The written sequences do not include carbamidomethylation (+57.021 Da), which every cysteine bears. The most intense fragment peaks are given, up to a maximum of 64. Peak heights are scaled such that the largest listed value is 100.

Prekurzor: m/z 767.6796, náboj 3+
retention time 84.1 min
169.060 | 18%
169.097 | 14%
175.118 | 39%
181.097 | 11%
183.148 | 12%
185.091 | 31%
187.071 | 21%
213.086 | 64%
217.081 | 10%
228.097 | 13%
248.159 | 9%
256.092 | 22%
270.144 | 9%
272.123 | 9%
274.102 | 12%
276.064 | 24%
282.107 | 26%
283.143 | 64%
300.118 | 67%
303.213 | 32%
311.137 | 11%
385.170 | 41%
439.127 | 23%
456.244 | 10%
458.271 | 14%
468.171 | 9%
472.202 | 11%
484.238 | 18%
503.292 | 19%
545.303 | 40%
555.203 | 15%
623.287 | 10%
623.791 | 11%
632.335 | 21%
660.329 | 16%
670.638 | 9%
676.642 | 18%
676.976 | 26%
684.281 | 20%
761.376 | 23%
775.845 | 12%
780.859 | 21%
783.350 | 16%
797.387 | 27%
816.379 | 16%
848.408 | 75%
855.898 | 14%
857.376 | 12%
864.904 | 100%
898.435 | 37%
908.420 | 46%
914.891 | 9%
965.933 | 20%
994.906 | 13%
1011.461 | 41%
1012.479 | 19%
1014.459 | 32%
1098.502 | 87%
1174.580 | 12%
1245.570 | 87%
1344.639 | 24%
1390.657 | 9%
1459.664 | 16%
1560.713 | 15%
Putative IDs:
#1 EGSPDSPATDVFSYSEEAEKR: 99%
Modifications: none | Elemental formula: C97H145N25O40 | Monoisotopic mass: 2300.0081 Da | Error: +3.9 ppm | Measured neutral mass: 2300.017 Da
Ion assignments: 864.904: y15^2+, 1245.570: y10, 1098.502: y9, 848.408: y7, 300.118: int(SPD), 213.086: int(PD), 908.420: y16^2+, 1011.461: y8, 385.170: int(PATD), 175.118: y1, 303.213: y2, 1014.459: y18^2+, 185.091: int(SP), 282.107: int(SPD-H2O), 676.976: y18^3+ M+1, 1344.639: y11, 761.376: y6, 256.092: b3-H2O, 187.071: b2, 632.335: y5, 780.859: y13^2+, 965.933: y17^2+, 503.292: y4, 169.060: b2-H2O, 676.642: y18^3+, 484.238: int(PATDV), 816.379: y14^2+, 1459.664: y12, 1560.713: y13, 555.203: b6-H2O, 855.898: y15-H2O^2+, 169.097: int(PA), 274.102: b3, 623.791: y10^2+ M+1, 623.287: y10^2+, 217.081: int(TD), 468.171: b5-H2O, 270.144: int(PAT)

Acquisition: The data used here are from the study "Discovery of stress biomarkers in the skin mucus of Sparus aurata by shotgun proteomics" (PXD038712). The biological source of the sample is Sparus aurata. Protease for the digest: trypsin. Acquisition was done on Q Exactive.